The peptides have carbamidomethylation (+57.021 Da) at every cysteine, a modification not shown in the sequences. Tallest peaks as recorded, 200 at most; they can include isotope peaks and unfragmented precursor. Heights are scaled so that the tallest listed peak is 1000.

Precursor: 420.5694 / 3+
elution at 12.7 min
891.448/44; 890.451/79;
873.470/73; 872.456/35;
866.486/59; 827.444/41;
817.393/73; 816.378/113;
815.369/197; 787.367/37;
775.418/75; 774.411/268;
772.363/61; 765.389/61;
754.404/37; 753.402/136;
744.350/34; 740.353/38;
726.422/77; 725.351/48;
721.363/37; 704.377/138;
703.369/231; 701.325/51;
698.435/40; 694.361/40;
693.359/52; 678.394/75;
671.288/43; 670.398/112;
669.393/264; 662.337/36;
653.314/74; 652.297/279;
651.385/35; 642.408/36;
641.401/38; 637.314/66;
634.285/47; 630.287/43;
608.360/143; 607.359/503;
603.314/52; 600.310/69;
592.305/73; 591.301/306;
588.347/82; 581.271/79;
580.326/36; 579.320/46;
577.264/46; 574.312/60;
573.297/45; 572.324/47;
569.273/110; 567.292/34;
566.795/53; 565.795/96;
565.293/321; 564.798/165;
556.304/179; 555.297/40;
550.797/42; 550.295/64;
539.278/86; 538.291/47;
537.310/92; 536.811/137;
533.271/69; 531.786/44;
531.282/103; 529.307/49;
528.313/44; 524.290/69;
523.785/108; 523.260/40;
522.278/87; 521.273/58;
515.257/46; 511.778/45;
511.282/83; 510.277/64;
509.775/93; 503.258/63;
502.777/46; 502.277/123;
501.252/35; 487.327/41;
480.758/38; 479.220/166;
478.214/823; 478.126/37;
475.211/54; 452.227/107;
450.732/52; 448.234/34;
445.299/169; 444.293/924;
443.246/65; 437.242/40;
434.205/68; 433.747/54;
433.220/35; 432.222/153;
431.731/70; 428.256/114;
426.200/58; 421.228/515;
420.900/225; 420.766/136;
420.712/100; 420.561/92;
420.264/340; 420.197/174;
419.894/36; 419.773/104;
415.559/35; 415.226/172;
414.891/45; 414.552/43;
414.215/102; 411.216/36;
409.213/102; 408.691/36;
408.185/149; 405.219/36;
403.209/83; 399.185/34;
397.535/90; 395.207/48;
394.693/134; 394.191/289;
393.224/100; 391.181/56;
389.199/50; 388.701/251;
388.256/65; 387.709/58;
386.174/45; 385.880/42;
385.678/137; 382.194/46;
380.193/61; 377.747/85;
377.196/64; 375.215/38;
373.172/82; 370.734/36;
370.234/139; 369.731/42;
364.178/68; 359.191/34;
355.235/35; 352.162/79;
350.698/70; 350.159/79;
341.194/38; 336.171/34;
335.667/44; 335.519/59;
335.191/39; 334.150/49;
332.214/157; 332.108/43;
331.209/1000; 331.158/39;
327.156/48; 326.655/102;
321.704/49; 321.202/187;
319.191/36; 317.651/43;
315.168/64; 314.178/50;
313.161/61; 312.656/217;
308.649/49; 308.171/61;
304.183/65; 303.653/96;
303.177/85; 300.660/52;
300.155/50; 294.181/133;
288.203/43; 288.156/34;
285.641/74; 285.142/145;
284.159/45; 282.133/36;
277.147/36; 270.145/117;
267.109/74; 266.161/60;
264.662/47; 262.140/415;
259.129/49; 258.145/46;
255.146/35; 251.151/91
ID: VVTSVAN[Deamidated]GDLKR
Chance of being right: 0.65
Marked peaks: 266.161 -> y4 2+; 588.347 -> y5; 703.369 -> y6; 774.411 -> y7; 387.709 -> y7 2+; 873.470 -> y8; 437.242 -> y8 2+; 480.758 -> y9 2+; 531.282 -> y10 2+; 522.278 -> y10-H2O 2+; 414.891 -> prec-NH3 3+; 531.786 -> y10 2+ 13C; 704.377 -> y6 13C; 775.418 -> y7 13C

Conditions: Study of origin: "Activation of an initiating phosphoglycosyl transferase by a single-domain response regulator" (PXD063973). The sample material stems from Myxococcus xanthus DK 1622. Sample details: strain: DK1622 background; material: cells. The sample was digested using trypsin. For these measurements the instrument was Orbitrap Exploris 480 and fragmentation was done by HCD.